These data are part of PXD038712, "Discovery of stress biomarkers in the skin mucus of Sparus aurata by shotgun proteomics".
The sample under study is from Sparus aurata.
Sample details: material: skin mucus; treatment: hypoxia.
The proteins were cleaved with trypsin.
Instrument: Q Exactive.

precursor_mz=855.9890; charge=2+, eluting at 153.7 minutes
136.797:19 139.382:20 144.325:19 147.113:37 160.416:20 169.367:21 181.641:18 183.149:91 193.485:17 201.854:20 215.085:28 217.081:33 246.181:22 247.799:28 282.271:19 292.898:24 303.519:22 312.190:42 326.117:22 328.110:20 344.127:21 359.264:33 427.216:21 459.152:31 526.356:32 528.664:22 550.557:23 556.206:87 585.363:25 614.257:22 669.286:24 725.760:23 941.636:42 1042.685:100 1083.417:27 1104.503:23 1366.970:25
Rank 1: C(+39.99)VTDPITGLSLLVIVK
Conf.: 70%
Peak labels: 147.11 [y1]; 215.09 [a2]; 246.18 [y2]; 312.19 [int. PIT]; 326.12 [b3-H2O]; 344.13 [b3]; 359.26 [y3]; 427.22 [int. TDPI]; 459.15 [b4]; 556.21 [b5]; 669.29 [b6]; 941.64 [y9]; 1042.69 [y10]